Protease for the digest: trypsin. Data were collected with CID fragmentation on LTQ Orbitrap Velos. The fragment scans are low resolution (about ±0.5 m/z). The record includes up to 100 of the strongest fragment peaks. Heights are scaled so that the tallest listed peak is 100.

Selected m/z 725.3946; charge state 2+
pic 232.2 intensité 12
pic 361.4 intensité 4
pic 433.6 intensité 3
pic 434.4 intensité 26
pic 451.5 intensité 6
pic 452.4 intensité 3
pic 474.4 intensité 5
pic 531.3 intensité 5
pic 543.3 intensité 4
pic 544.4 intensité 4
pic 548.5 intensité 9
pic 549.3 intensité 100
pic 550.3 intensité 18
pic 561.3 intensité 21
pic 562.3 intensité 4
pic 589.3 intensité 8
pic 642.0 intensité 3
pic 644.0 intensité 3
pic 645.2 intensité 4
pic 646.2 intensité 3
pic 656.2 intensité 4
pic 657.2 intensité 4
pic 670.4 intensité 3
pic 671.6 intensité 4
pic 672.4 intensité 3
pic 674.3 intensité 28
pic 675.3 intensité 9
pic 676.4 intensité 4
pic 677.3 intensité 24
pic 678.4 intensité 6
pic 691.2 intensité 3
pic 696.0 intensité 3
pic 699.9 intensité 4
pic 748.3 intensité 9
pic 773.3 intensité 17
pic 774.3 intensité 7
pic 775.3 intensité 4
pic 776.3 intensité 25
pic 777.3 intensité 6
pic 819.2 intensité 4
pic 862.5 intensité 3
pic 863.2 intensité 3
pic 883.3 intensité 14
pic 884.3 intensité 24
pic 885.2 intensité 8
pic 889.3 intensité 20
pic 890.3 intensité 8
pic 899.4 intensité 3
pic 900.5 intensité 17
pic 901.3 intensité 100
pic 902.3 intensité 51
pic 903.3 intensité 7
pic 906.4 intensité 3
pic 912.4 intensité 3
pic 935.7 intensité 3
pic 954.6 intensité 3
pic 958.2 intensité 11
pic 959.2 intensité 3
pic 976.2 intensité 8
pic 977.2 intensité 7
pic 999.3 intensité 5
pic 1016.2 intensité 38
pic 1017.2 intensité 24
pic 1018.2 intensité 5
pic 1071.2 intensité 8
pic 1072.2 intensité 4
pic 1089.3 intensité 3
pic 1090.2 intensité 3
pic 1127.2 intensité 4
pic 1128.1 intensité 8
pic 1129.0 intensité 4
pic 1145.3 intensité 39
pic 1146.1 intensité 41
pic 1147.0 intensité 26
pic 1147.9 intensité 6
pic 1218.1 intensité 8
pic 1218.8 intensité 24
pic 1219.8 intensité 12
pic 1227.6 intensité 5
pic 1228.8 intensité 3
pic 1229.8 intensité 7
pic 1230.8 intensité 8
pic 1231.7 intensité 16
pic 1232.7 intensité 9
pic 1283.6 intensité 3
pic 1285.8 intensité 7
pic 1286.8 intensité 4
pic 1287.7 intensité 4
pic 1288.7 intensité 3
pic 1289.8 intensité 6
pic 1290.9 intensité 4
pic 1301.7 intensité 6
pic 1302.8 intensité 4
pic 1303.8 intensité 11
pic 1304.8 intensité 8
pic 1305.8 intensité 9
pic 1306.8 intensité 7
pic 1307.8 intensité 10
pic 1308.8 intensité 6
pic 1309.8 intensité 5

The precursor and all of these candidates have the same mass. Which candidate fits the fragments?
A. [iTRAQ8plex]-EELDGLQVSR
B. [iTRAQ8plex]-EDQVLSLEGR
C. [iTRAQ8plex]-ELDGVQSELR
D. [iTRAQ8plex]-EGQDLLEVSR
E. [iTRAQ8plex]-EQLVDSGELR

[iTRAQ8plex]-EDQVLSLEGR, option B.

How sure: almost certain
Annotation:
232.2	y2
434.4	b1
531.3	b2-18
543.3	y5-18
549.3	b2
550.3	b2 M+1
561.3	y5
562.3	y5 M+1
657.2	y6-17
674.3	y6
675.3	y6 M+1
677.3	b3
678.4	b3 M+1
748.3	a4
773.3	y7
774.3	y7 M+1
776.3	b4
777.3	b4 M+1
889.3	b5
890.3	b5 M+1
901.3	y8
902.3	y8 M+1
1016.2	y9
1017.2	y9 M+1